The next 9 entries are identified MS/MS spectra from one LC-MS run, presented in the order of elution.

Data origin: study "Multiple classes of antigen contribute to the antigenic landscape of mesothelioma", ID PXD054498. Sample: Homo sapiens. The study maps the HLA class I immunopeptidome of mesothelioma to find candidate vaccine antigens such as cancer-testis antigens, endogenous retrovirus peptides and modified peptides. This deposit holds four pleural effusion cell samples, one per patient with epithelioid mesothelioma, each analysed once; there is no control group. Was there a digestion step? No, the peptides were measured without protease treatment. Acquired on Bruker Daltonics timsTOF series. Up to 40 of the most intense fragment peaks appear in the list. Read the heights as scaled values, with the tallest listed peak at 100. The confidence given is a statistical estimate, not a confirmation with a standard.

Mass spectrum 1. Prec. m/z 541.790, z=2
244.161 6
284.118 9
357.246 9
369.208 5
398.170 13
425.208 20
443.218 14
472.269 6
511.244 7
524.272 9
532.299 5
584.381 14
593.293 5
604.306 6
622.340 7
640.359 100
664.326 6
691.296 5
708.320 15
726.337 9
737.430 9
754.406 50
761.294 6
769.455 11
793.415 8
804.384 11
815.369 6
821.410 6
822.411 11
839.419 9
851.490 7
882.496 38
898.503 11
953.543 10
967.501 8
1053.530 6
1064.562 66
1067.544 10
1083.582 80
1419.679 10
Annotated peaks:
244.161 → y_2
357.246 → y_3
472.269 → y_4
640.359 → y_6
754.406 → y_7
882.496 → y_8
953.543 → y_9
443.218 → b_4
726.337 → b_7
839.419 → b_8
622.340 → y_6-H2O
425.208 → b_4-H2O
593.293 → b_6-H2O
708.320 → b_7-H2O
821.410 → b_8-H2O
822.411 → b_8-NH3
284.118 → internal PAD
Interpretation: EAKNPADLPK
Probability correct: 0.99
Modified residues: none; Theoretical neutral mass: 1081.5768 Da; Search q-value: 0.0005

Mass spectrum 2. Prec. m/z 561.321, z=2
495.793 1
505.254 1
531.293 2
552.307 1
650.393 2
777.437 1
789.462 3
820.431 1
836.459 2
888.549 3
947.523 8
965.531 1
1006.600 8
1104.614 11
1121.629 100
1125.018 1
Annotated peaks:
650.393 → y_5
1006.600 → y_8
947.523 → b_8
789.462 → y_6-NH3
888.549 → y_7-NH3
552.307 → parent-H2O(2+)
1121.629 → parent
Interpretation: DTVRSFLKR
Probability correct: 0.90
Modified residues: none; Theoretical neutral mass: 1120.6353 Da; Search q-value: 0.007

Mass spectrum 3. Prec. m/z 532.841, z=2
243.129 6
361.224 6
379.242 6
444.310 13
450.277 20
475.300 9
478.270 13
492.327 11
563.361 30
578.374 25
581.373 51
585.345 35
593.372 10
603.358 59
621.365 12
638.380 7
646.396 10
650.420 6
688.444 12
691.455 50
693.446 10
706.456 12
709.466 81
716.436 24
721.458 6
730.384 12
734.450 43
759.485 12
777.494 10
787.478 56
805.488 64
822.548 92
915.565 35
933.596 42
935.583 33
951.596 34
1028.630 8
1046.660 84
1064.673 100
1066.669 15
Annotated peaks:
444.310 → y_4
581.373 → y_5
709.466 → y_6
822.548 → y_7
243.129 → b_2
621.365 → b_5
734.450 → b_6
805.488 → b_7
603.358 → b_5-H2O
716.436 → b_6-H2O
787.478 → b_7-H2O
915.565 → b_8-H2O
593.372 → a_5
706.456 → a_6
777.494 → a_7
1064.673 → parent
379.242 → internal IKH
450.277 → internal KHLA
492.327 → internal IIKH
Interpretation: EIIKHLAKL
Probability correct: 0.99
Modified residues: none; Theoretical neutral mass: 1063.6754 Da; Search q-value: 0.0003

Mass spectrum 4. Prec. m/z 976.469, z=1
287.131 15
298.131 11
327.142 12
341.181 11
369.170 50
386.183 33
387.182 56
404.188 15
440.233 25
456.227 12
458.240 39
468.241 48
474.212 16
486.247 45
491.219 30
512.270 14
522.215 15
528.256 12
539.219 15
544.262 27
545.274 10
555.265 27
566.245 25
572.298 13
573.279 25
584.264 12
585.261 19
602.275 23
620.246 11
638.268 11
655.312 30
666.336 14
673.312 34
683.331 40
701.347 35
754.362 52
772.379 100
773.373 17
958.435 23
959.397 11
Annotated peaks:
404.188 → y_3
491.219 → y_4
387.182 → b_4
486.247 → b_5
573.279 → b_6
701.347 → b_7
772.379 → b_8
386.183 → y_3-H2O
369.170 → b_4-H2O
468.241 → b_5-H2O
555.265 → b_6-H2O
683.331 → b_7-H2O
754.362 → b_8-H2O
958.435 → parent-H2O
287.131 → internal SQA
773.373 → b_8 M+1
Interpretation: EVSAVSQAW
Probability correct: 0.99
Modified residues: none; Theoretical neutral mass: 975.4662 Da; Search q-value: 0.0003

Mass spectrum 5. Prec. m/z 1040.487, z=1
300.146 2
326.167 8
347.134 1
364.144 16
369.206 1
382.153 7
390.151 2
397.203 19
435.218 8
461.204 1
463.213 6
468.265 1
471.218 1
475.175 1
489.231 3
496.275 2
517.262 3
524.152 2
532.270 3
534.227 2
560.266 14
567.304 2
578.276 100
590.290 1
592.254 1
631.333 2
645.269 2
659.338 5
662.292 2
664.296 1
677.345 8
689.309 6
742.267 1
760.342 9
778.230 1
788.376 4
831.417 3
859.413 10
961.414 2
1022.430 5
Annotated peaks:
382.153 → y_3
578.276 → y_5
677.345 → y_6
364.144 → b_3
463.213 → b_4
560.266 → b_5
659.338 → b_6
788.376 → b_7
859.413 → b_8
435.218 → a_4
532.270 → a_5
631.333 → a_6
831.417 → a_8
326.167 → internal PVE
397.203 → internal EAVP
Interpretation: YEAVPVEAY
Probability correct: 0.99
Modified residues: none; Theoretical neutral mass: 1039.4862 Da; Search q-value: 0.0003

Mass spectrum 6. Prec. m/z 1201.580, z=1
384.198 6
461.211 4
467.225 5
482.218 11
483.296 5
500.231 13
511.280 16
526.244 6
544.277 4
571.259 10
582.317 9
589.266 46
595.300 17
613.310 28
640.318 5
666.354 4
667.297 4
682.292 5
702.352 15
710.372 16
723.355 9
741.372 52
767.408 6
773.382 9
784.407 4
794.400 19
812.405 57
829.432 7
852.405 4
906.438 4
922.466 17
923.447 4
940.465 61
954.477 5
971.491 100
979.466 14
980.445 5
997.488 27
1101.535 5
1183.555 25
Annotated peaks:
461.211 → y_4
589.266 → y_5
702.352 → y_6
773.382 → y_7
971.491 → y_9
500.231 → b_5
613.310 → b_6
741.372 → b_7
812.405 → b_8
940.465 → b_9
997.488 → b_10
482.218 → b_5-H2O
595.300 → b_6-H2O
723.355 → b_7-H2O
794.400 → b_8-H2O
923.447 → b_9-NH3
784.407 → a_8
1183.555 → parent-H2O
511.280 → internal PTAIQ
582.317 → internal PTAIQA
Interpretation: TEPTAIQAQGW
Probability correct: 0.99
Modified residues: none; Theoretical neutral mass: 1200.5775 Da; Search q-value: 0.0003

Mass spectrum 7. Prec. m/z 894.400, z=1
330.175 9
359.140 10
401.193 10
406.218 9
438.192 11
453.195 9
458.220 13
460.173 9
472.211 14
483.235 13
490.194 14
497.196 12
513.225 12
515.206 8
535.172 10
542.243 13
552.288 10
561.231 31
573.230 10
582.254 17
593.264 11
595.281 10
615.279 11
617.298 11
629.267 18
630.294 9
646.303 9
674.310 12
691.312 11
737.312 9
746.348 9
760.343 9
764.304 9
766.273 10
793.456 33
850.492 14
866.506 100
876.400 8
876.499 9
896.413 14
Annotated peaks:
593.264 → y_6
490.194 → b_5
561.231 → b_6
674.310 → b_7
876.400 → parent-H2O
Interpretation: TEAGMAIAM
Probability correct: 0.90
Modified residues: none; Theoretical neutral mass: 893.3987 Da; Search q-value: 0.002

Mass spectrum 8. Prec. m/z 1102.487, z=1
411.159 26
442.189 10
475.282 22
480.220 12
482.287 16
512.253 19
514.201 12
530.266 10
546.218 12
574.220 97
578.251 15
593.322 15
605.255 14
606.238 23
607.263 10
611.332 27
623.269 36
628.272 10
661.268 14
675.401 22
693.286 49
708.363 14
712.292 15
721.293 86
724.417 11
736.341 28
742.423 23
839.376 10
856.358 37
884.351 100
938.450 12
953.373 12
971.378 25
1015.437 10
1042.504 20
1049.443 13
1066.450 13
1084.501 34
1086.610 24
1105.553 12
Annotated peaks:
1015.437 → y_8
411.159 → b_4
574.220 → b_5
721.293 → b_6
884.351 → b_7
971.378 → b_8
953.373 → b_8-H2O
546.218 → a_5
693.286 → a_6
856.358 → a_7
Interpretation: SHGEYFYSL
Probability correct: 0.99
Modified residues: none; Theoretical neutral mass: 1101.4767 Da; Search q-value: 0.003

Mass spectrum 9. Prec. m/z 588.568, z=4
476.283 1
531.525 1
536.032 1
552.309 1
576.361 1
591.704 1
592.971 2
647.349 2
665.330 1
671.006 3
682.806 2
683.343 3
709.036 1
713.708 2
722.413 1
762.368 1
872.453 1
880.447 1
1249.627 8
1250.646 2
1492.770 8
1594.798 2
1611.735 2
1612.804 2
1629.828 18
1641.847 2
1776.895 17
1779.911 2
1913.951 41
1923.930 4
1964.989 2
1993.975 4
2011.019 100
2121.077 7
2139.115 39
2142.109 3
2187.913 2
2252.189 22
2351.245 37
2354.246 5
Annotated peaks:
1492.770 → y_11
1629.828 → y_12
1776.895 → y_13
592.971 → y_13(3+)
1913.951 → y_14
2011.019 → y_15
671.006 → y_15(3+)
2139.115 → y_16
713.708 → y_16(3+)
2252.189 → y_17
1612.804 → y_12-NH3
880.447 → y_13-NH3(2+)
1993.975 → y_15-NH3
2121.077 → y_16-H2O
2351.245 → parent
762.368 → internal PHFHKD
Interpretation: VLKPHFHKDWQRRVATWF
Probability correct: 0.90
Modified residues: none; Theoretical neutral mass: 2350.2600 Da; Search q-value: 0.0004